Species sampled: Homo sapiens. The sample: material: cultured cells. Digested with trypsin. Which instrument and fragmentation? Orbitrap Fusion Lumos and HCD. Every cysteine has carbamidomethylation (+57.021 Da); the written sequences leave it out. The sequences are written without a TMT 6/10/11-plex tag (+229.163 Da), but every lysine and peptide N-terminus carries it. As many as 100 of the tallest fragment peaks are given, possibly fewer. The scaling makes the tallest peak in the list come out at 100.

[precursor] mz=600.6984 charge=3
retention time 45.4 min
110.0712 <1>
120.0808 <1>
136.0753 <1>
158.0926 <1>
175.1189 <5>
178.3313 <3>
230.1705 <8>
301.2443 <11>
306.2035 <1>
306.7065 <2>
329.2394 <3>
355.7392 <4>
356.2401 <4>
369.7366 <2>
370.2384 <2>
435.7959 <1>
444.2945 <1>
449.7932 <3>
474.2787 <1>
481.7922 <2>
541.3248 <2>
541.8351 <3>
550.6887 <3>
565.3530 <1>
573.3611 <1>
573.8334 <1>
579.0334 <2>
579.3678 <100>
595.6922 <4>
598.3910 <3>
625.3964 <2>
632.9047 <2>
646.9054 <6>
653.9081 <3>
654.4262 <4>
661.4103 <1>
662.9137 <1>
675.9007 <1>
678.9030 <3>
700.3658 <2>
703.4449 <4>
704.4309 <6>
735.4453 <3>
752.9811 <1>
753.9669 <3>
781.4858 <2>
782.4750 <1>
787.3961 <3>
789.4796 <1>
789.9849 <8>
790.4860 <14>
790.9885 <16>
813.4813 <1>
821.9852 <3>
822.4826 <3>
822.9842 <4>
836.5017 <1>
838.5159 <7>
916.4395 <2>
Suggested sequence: VM[Oxidation]EKPSPLLVGR
Confidence in the match: 0.99
PTMs: oxidation on M2; Monoisotopic mass: 1799.0745 Da; Matched intensity: 54%; Bonds covered: 8 of 11; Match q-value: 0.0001; Measured neutral mass: 1799.073 Da; Residues whose order the peaks leave open: P5-S6, P7-L8, V10-G11
Peak annotations: 158.0926 y1-NH3, 175.1189 y1, 230.1705 cleaved tag, 301.2443 a1, 329.2394 b1, 444.2945 y4, 481.7922 b4++, 573.8334 b6++, 579.3678 prec-CH4SO+++, 598.3910 y9++, 653.9081 y10-H2O++, 654.4262 y6, 662.9137 y10++, 678.9030 b8++, 735.4453 b9++, 838.5159 y8